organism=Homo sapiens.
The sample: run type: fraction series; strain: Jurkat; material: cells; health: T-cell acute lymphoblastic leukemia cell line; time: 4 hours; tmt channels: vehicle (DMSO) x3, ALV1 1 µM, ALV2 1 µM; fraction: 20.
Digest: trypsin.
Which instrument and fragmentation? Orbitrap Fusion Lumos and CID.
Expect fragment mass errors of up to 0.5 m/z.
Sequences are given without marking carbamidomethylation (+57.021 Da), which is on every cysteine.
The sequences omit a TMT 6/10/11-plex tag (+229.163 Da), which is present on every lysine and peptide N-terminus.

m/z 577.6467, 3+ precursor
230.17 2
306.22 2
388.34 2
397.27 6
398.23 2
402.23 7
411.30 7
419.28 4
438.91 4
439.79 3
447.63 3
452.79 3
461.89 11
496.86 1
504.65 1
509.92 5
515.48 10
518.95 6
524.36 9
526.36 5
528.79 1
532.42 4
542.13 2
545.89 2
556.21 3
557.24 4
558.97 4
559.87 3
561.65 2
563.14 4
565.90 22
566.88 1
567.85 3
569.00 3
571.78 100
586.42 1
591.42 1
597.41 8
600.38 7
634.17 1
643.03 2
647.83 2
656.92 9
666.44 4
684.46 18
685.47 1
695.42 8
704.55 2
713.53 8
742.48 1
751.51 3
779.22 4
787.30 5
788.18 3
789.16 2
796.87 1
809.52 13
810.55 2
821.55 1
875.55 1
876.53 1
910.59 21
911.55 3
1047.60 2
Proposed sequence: PAQASHTNYLLMR
Certainty: 99%
Close rivals: none
Molecular formula: C73[13C]4H124N21[15N]O21S | Precursor error: +2.7 ppm | Matched intensity: 68% | Backbone bonds with an ion: 9 of 12 | Protein: General transcription factor 3C polypeptide 1 (GTF3C1, Q12789) | Organism: Homo sapiens | Precursor neutral mass: 1729.918 Da | Order not fixed by the main ion series: P1-Q3, M12-R13
Peaks accounted for:
b6++	411.30
y3+	419.28
b7++	461.89
y8-H2O++ or y4-NH3+	515.48
b8++	518.95
y8++	524.36
b3+	526.36
y4+	532.42
y9++	567.85
prec-H2O+++	571.78
b4+	597.41
b9++	600.38
b10++	656.92
b5-H2O+	666.44
b5+	684.46
b5+ 13C	685.47
y5+	695.42
b11++	713.53
y6+	809.52
y6+ 13C	810.55
b6+	821.55
y7+	910.59
y7+ 13C	911.55
y8+	1047.60